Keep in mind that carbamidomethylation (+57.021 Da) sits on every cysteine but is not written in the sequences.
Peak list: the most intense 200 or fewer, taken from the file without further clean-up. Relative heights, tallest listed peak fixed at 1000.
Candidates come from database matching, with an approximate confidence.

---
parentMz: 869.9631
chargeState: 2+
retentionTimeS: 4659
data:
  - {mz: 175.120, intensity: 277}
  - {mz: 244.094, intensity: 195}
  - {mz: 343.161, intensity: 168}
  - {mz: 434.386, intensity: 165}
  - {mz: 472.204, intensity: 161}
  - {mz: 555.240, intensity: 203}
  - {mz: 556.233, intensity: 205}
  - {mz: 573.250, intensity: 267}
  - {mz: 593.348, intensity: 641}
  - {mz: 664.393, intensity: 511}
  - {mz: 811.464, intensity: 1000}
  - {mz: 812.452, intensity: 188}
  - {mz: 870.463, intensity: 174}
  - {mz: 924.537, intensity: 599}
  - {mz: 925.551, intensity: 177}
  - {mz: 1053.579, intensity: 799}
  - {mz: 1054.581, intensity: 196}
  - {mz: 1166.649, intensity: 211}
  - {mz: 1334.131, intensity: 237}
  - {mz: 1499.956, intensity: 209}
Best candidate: (fo)-ISNETLEIFAPLAHR
Confidence: favoured, 80%
Other candidates: IS(fo)NETLEIFAPLAHR, outside chance, 10%
Same sequence; the site is what is uncertain.
Peak assignments under the best match:
175.120 → y1
244.094 → internal NE
343.161 → b3
472.204 → b4
555.240 → b5-18
556.233 → b5-17
573.250 → b5
593.348 → y5
664.393 → y6
811.464 → y7
924.537 → y8
1053.579 → y9
1054.581 → y9 M+1
1166.649 → y10

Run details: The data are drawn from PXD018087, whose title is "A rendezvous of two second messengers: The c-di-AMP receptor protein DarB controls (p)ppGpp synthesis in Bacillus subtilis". Sampled organism(s): Bacillus subtilis subsp. subtilis str. 168. Sample details: strain: 168; material: affinity pull-down eluate; extract: SDS-PAGE gel band, in-gel trypsin digest. Digestion was done with trypsin. Fragmentation was carried out by HCD.